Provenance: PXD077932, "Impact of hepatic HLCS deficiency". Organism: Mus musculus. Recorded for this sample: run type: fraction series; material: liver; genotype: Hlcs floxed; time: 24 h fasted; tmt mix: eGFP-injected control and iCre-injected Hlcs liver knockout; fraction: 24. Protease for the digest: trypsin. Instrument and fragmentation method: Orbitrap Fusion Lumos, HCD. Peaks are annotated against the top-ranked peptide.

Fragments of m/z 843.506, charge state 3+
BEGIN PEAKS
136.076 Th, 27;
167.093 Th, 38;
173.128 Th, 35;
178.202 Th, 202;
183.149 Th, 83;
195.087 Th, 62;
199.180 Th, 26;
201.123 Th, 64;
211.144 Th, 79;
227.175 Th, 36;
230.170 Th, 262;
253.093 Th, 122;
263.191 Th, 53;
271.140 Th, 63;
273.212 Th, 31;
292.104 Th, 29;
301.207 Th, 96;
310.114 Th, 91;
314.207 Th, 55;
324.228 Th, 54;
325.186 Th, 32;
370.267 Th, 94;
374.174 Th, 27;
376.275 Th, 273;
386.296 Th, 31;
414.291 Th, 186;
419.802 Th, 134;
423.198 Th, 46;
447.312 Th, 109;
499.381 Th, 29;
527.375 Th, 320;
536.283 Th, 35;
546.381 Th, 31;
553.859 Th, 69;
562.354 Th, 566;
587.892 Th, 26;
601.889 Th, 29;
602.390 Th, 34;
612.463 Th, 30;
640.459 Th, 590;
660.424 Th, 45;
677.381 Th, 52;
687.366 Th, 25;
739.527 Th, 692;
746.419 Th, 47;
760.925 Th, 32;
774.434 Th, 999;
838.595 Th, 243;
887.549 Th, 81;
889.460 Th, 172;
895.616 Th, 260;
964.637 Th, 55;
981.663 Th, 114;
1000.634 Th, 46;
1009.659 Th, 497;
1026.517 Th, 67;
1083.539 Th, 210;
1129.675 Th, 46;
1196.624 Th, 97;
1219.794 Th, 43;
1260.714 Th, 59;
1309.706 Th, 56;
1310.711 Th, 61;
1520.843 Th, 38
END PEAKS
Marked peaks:
167.093: internal GH-CO
183.149: internal PL-CO
195.087: internal GH
199.180: internal LL-CO
211.144: internal PL
227.175: internal LL
230.170: intact tag
253.093: internal HD
271.140: internal VGN
273.212: a1
301.207: b1
310.114: internal GHD
324.228: internal PLL
325.186: internal NPL
376.275: y1
386.296: a2
414.291: b2
423.198: internal LGHD
499.381: a3
527.375: b3
562.354: y2
612.463: a4
640.459: b4
677.381: y3
739.527: b5
774.434: y4
838.595: b6
889.460: y5
895.616: b7
981.663: a8
1009.659: b8
1026.517: y6
1083.539: y7
1196.624: y8
1219.794: b10
1309.706: y9
1310.711: y9 isotope
Peptide: (+229.16)-ALLIVVGNPLLLGHDPDWK(+229.16)
Est. probability: 0.99
Close rivals: none in contention
PTMs: a TMT 6/10/11-plex tag on the N-terminus and a TMT 6/10/11-plex tag on K19
Elemental formula: C114[13C]8H196N26[15N]2O29
Explained intensity: 81%
Cleavages seen: 17 of 18
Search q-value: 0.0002